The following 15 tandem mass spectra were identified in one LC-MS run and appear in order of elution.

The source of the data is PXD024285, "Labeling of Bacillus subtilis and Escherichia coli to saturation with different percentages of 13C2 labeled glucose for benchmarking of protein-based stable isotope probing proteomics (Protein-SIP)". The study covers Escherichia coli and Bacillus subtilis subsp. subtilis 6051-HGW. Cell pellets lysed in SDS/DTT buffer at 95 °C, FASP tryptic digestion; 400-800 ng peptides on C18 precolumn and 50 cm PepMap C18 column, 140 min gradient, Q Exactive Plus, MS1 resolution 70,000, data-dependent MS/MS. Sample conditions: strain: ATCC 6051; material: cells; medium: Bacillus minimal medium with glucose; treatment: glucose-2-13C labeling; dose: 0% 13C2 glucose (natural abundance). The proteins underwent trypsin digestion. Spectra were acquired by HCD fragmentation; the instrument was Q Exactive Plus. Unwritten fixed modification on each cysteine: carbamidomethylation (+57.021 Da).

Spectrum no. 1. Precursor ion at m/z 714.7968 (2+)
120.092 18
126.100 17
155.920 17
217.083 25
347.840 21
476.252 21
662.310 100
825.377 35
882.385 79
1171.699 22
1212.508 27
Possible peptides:
  SENDTGYGETAER, probable
Precursor mass error: -0.7 ppm
Identified fragments: 476.252 -> y4, 662.310 -> y6, 825.377 -> y7, 882.385 -> y8, 1212.508 -> y11, 217.083 -> b2

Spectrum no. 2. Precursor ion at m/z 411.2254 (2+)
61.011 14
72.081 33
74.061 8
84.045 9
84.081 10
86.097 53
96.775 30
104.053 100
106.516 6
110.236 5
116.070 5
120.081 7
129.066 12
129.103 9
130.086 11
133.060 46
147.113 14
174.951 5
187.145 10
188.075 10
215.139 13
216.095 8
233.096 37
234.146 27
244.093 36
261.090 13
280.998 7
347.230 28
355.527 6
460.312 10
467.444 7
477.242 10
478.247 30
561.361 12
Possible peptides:
  METIISK, secure
Precursor mass error: -0.2 ppm
Identified fragments: 147.113 -> y1, 234.146 -> y2, 347.230 -> y3, 460.312 -> y4, 561.361 -> y5, 261.090 -> b2, 129.103 -> y1-H2O, 130.086 -> y1-NH3, 233.096 -> a2, 187.145 -> internal-TI-CO, 215.139 -> internal-TI, 74.061 -> imm T, 84.045 -> imm E-H2O, 84.081 -> imm K-NH3, 86.097 -> imm L/I, 104.053 -> imm M

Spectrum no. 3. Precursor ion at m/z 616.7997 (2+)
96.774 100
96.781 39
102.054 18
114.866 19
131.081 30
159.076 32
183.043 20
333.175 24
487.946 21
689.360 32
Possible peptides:
  SAEQQWAVGEK, probable
Precursor mass error: +1.2 ppm
Identified fragments: 333.175 -> y3, 689.360 -> y6, 159.076 -> b2, 131.081 -> a2, 102.054 -> imm E

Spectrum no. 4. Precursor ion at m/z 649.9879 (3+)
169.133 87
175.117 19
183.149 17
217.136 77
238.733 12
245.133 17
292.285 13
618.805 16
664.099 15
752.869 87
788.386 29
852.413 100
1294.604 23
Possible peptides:
  IMGAAPITEDEEKEMKR, probable
Precursor mass error: -1.2 ppm
Identified fragments: 175.117 -> y1, 1294.604 -> y10, 752.869 -> y12 2+, 788.386 -> y13 2+, 852.413 -> y15 2+, 245.133 -> b2, 217.136 -> a2

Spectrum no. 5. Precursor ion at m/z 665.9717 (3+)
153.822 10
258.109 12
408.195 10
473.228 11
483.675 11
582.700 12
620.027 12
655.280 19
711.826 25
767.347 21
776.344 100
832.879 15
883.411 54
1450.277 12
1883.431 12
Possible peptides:
  ETTIEIPREETCETCK, probable
Precursor mass error: +0.4 ppm
Identified fragments: 408.195 -> y3, 655.280 -> y10 2+, 711.826 -> y11 2+, 776.344 -> y12 2+, 832.879 -> y13 2+, 883.411 -> y14 2+, 767.347 -> y12-H2O 2+

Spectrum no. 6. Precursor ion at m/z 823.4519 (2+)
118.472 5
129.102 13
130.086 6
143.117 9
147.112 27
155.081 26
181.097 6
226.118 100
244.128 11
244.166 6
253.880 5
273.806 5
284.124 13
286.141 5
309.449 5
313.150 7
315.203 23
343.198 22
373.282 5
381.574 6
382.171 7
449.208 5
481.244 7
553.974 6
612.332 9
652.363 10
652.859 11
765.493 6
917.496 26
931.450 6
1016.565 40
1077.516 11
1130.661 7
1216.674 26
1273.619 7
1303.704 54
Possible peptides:
  ATAVSSIVDADKDLIK, probable
Precursor mass error: -2.5 ppm
Identified fragments: 147.112 -> y1, 373.282 -> y3, 917.496 -> y8, 1016.565 -> y9, 1216.674 -> y11, 1303.704 -> y12, 652.363 -> y12 2+, 244.128 -> b3, 343.198 -> b4, 1273.619 -> b13, 129.102 -> y1-H2O, 130.086 -> y1-NH3, 155.081 -> b2-H2O, 226.118 -> b3-H2O, 612.332 -> b7-H2O, 315.203 -> a4, 286.141 -> internal-VDA, 652.859 -> y12 2+ isotope

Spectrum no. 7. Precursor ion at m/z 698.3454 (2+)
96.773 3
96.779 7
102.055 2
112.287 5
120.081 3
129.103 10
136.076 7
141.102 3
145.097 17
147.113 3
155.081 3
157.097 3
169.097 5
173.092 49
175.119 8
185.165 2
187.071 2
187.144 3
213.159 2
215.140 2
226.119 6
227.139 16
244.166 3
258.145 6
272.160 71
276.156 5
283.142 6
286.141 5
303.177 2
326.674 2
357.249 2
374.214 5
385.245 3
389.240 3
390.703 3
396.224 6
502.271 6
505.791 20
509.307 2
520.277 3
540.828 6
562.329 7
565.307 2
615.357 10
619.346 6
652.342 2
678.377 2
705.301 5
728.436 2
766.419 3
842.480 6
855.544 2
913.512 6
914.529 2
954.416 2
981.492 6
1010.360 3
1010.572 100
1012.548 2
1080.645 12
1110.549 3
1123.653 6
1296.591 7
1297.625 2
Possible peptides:
  VGEENTFVMLEK, probable
Precursor mass error: +0.8 ppm
Identified fragments: 147.113 -> y1, 276.156 -> y2, 389.240 -> y3, 520.277 -> y4, 619.346 -> y5, 766.419 -> y6, 981.492 -> y8, 1110.549 -> y9, 1296.591 -> y11, 157.097 -> b2, 286.141 -> b3, 502.271 -> y4-H2O, 129.103 -> a2, 258.145 -> a3, 102.055 -> imm E, 120.081 -> imm F
Probably co-isolated: TAVLPANLIQAQR, 2+, precursor 697.91. Ions: 173.092 -> b2, 175.119 -> y1, 272.160 -> b3, 303.177 -> y2, 374.214 -> y3, 385.245 -> b4, 615.357 -> y5, 728.436 -> y6, 842.480 -> y7, 1010.572 -> y9, 1123.653 -> y10

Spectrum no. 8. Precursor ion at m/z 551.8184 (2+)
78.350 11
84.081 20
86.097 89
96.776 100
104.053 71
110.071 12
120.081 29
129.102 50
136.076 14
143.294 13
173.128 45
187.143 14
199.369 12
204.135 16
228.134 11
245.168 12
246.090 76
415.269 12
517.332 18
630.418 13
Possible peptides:
  MNINIVTIGK, probable
Precursor mass error: +0.6 ppm
Identified fragments: 204.135 -> y2, 517.332 -> y5, 630.418 -> y6, 246.090 -> b2, 129.102 -> y1-H2O, 228.134 -> internal-NI, 84.081 -> imm K-NH3, 86.097 -> imm L/I, 104.053 -> imm M

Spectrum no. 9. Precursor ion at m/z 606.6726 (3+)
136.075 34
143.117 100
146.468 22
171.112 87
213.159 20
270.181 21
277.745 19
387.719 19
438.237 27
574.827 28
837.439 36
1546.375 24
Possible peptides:
  AVVLGTEPTIQSAIYQK, probable
Precursor mass error: +1.4 ppm
Identified fragments: 438.237 -> y3, 837.439 -> y7, 574.827 -> y10 2+, 171.112 -> b2, 270.181 -> b3, 143.117 -> a2, 213.159 -> internal-VL, 136.075 -> imm Y

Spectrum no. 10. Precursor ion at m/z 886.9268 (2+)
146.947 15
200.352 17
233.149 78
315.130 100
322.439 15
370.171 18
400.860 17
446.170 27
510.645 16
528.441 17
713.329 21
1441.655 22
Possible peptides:
  ADQMPAVNTNQEAAVTI, probable
Precursor mass error: -1.1 ppm
Identified fragments: 233.149 -> y2, 315.130 -> b3, 446.170 -> b4, 713.329 -> b7

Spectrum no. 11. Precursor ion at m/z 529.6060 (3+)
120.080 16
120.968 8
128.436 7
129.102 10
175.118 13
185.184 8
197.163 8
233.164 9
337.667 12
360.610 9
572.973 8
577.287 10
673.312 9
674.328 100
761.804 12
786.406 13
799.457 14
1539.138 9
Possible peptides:
  VEIGQCLIPELCR, probable
Precursor mass error: +0.3 ppm
Identified fragments: 175.118 -> y1, 577.287 -> y4, 674.328 -> y5, 337.667 -> y5 2+

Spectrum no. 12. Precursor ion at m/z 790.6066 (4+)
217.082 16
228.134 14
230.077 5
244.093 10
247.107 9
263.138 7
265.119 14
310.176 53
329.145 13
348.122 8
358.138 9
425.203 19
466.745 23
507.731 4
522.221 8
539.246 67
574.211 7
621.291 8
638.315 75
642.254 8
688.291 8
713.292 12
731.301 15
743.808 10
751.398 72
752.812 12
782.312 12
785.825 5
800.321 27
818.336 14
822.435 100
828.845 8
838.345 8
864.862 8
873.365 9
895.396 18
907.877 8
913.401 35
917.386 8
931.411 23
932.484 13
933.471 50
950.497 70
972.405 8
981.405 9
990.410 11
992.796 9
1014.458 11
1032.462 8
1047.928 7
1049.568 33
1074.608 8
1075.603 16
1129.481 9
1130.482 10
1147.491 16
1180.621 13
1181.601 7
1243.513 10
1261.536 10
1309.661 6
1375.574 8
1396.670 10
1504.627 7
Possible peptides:
  EYTEHASITDGGNETSASEMVQALVNDYK, secure
Precursor mass error: -0.4 ppm
Identified fragments: 310.176 -> y2, 425.203 -> y3, 539.246 -> y4, 638.315 -> y5, 751.398 -> y6, 822.435 -> y7, 950.497 -> y8, 1049.568 -> y9, 1396.670 -> y12, 731.301 -> b6, 818.336 -> b7, 931.411 -> b8, 1032.462 -> b9, 1147.491 -> b10, 1261.536 -> b12, 1375.574 -> b13, 688.291 -> b13 2+, 1504.627 -> b14, 752.812 -> b14 2+, 990.410 -> b19 2+, 522.221 -> y4-NH3, 621.291 -> y5-NH3, 932.484 -> y8-H2O, 933.471 -> y8-NH3, 466.745 -> y8-H2O 2+, 642.254 -> b5-H2O, 713.292 -> b6-H2O, 800.321 -> b7-H2O, 913.401 -> b8-H2O, 1014.458 -> b9-H2O, 507.731 -> b9-H2O 2+, 1129.481 -> b10-H2O, 1243.513 -> b12-H2O, 743.808 -> b14-H2O 2+, 838.345 -> b16-NH3 2+, 873.365 -> b17-H2O 2+, 981.405 -> b19-H2O 2+, 265.119 -> a2, 217.082 -> internal-TD, 228.134 -> internal-VQ, 230.077 -> internal-ND, 244.093 -> internal-NE, 329.145 -> internal-VND, 348.122 -> internal-SEM, 358.138 -> internal-GGNE, 1130.482 -> b10-H2O isotope

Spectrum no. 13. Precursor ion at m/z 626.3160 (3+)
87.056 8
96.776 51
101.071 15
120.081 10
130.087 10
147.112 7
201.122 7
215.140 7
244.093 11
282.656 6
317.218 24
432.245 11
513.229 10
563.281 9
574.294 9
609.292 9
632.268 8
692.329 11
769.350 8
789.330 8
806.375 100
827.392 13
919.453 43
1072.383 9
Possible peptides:
  ATQTELSNLINEMDGIK, probable
Precursor mass error: +0.7 ppm
Identified fragments: 147.112 -> y1, 317.218 -> y3, 432.245 -> y4, 563.281 -> y5, 692.329 -> y6, 806.375 -> y7, 919.453 -> y8, 130.087 -> y1-NH3, 513.229 -> b5-H2O, 827.392 -> b8-H2O, 201.122 -> internal-LS, 244.093 -> internal-NE, 87.056 -> imm N, 101.071 -> imm Q

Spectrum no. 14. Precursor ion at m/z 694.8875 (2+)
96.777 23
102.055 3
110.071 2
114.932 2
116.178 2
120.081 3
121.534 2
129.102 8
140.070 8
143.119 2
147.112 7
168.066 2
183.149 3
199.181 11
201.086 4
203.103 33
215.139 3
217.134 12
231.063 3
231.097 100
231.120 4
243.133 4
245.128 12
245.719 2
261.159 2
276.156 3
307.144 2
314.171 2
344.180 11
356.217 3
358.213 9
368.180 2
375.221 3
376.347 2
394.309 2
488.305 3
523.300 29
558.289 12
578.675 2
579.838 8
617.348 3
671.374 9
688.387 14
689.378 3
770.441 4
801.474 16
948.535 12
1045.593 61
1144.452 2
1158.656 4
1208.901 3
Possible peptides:
  TELPFLAEIVEK, secure
Precursor mass error: +0.4 ppm
Identified fragments: 147.112 -> y1, 276.156 -> y2, 375.221 -> y3, 488.305 -> y4, 617.348 -> y5, 688.387 -> y6, 801.474 -> y7, 948.535 -> y8, 1045.593 -> y9, 523.300 -> y9 2+, 1158.656 -> y10, 579.838 -> y10 2+, 231.097 -> b2, 344.180 -> b3, 129.102 -> y1-H2O, 203.103 -> a2, 201.086 -> internal-AE, 215.139 -> internal-EL-CO, 217.134 -> internal-PF-CO, 243.133 -> internal-EL, 245.128 -> internal-PF, 261.159 -> internal-FL, 314.171 -> internal-LAE, 358.213 -> internal-LPF, 558.289 -> internal-PFLAE, 671.374 -> internal-PFLAEI, 102.055 -> imm E, 120.081 -> imm F

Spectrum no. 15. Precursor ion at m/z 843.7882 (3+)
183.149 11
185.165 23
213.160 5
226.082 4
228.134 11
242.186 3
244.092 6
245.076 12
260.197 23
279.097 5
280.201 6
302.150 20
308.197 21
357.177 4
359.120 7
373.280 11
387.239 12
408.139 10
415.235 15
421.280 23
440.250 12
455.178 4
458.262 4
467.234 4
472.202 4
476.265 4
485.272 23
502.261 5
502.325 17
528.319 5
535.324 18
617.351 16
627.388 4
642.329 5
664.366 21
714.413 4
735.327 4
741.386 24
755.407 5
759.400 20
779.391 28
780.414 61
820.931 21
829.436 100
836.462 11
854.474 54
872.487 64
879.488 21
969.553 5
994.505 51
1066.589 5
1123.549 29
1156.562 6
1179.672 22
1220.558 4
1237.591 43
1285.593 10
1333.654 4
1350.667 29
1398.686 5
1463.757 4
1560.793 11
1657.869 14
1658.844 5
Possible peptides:
  LVGTSPGFIPPILNEDVYDEIIK, secure
Precursor mass error: +0.5 ppm
Identified fragments: 260.197 -> y2, 373.280 -> y3, 502.325 -> y4, 617.351 -> y5, 780.414 -> y6, 879.488 -> y7, 440.250 -> y7 2+, 994.505 -> y8, 1123.549 -> y9, 1237.591 -> y10, 1350.667 -> y11, 1463.757 -> y12, 1560.793 -> y13, 1657.869 -> y14, 829.436 -> y14 2+, 213.160 -> b2, 458.262 -> b5, 759.400 -> b8, 872.487 -> b9, 969.553 -> b10, 1066.589 -> b11, 1179.672 -> b12, 1220.558 -> y10-NH3, 1333.654 -> y11-NH3, 820.931 -> y14-NH3 2+, 741.386 -> b8-H2O, 854.474 -> b9-H2O, 185.165 -> a2, 242.186 -> a3, 226.082 -> internal-NE-H2O, 228.134 -> internal-LN, 244.092 -> internal-NE, 245.076 -> internal-ED, 279.097 -> internal-YD, 302.150 -> internal-PGF, 308.197 -> internal-IPP, 357.177 -> internal-LNE, 359.120 -> internal-NED, 408.139 -> internal-YDE, 415.235 -> internal-PGFI, 421.280 -> internal-IPPI, 472.202 -> internal-LNED, 535.324 -> internal-PPILN, 664.366 -> internal-PPILNE